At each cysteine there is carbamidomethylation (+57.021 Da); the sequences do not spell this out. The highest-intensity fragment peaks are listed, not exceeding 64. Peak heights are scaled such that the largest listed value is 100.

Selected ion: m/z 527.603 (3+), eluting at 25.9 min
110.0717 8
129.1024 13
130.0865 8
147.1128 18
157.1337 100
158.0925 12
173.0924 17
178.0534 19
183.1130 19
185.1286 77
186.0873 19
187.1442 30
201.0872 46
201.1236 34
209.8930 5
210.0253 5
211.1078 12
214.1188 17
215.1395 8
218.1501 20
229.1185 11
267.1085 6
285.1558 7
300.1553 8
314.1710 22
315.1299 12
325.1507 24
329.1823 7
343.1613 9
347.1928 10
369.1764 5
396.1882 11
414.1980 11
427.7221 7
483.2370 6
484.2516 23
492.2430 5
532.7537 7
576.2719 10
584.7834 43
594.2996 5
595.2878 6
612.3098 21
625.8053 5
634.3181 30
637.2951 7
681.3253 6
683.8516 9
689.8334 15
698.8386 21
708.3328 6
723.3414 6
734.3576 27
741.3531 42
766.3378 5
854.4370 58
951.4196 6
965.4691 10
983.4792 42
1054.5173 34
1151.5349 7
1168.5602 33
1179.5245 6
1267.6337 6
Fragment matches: 147.1128 -> y1, 218.1501 -> y2, 347.1928 -> y3, 484.2516 -> y4, 612.3098 -> y5, 741.3531 -> y6, 854.4370 -> y7, 427.7221 -> y7(2+), 983.4792 -> y8, 492.2430 -> y8(2+), 1054.5173 -> y9, 1168.5602 -> y10, 584.7834 -> y10(2+), 1267.6337 -> y11, 634.3181 -> y11(2+), 698.8386 -> y12(2+), 734.3576 -> y13(2+), 185.1286 -> b2, 314.1710 -> b3, 129.1024 -> y1-H2O, 130.0865 -> y1-NH3, 201.1236 -> y2-NH3, 329.1823 -> y3-H2O, 594.2996 -> y5-H2O, 595.2878 -> y5-NH3, 723.3414 -> y6-H2O, 965.4691 -> y8-H2O, 483.2370 -> y8-H2O(2+), 1151.5349 -> y10-NH3, 576.2719 -> y10-NH3(2+), 625.8053 -> y11-NH3(2+), 689.8334 -> y12-H2O(2+), 157.1337 -> a2, 158.0925 -> internal NA-CO, 173.0924 -> internal AE-CO, 186.0873 -> internal NA, 201.0872 -> internal AE, 211.1078 -> internal EV-H2O, 214.1188 -> internal VN, 229.1185 -> internal EV, 267.1085 -> internal HE, 285.1558 -> internal VNA, 300.1553 -> internal AEV, 315.1299 -> internal NAE, 325.1507 -> internal EVN-H2O, 343.1613 -> internal EVN, 414.1980 -> internal AEVN, 110.0717 -> imm(H)
Sequence: LAEVNAELEQHEAK
P(correct): 99%
Next best: none found
PTMs: none
Elemental formula: C67H109N19O25
Explained intensity: 87%
Species: Cupriavidus necator
Measured neutral mass: 1579.787 Da

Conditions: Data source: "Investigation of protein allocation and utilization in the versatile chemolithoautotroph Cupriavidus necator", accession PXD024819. Origin (species): Cupriavidus necator H16. Sample details: strain: H16 (DSM 428); genome: GCA_000009285.2; material: whole cells; setting: chemostat steady state; medium: minimal medium, ammonium limitation (fructose carbon source); dilution rate: 0.20 per hour. The digesting enzyme was trypsin. Tandem mass spectra were obtained on Q Exactive HF by means of HCD fragmentation.